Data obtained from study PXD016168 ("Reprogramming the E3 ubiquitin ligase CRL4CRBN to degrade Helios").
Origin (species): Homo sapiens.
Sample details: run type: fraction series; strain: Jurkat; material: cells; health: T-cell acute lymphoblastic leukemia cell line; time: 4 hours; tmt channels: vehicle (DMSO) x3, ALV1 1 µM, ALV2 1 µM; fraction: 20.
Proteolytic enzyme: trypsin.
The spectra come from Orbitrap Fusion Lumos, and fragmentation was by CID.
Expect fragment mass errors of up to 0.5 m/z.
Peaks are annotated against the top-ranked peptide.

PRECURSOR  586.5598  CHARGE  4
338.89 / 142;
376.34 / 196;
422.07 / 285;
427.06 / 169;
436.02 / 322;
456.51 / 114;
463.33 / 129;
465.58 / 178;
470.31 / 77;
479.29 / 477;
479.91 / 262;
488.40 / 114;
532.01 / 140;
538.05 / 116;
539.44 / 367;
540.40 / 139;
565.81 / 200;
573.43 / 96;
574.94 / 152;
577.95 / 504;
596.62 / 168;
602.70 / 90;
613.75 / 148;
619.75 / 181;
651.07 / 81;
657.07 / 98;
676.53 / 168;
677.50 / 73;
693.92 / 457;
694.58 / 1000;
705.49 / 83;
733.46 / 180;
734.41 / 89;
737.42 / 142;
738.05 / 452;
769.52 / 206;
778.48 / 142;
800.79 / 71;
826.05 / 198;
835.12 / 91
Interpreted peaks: 338.89 = y3++, 376.34 = y1+, 436.02 = b6++, 470.31 = b2-H2O+, 479.29 = b7++, 488.40 = b2+, 539.44 = y2+, 540.40 = y2+ iso1, 676.53 = y3+, 677.50 = y3+ iso1, 693.92 = y9++, 733.46 = b5+, 734.41 = b5+ iso1, 737.42 = y10++
Top candidate: (tmt)-EETGSHSPVC(cam)LQLHYK(tmt)
Certainty: 99%
Mods: a TMT 6/10/11-plex tag on the N-terminus, carbamidomethylation on C10 and a TMT 6/10/11-plex tag on K16
Mass error: +0.3 ppm
Intensity explained: 35%
Protein match: Autophagy-related protein 2 homolog B (ATG2B, Q96BY7)
Protein positions: 635-650
Order not fixed by the main ion series: E1-E2, T3-S5, P8-L13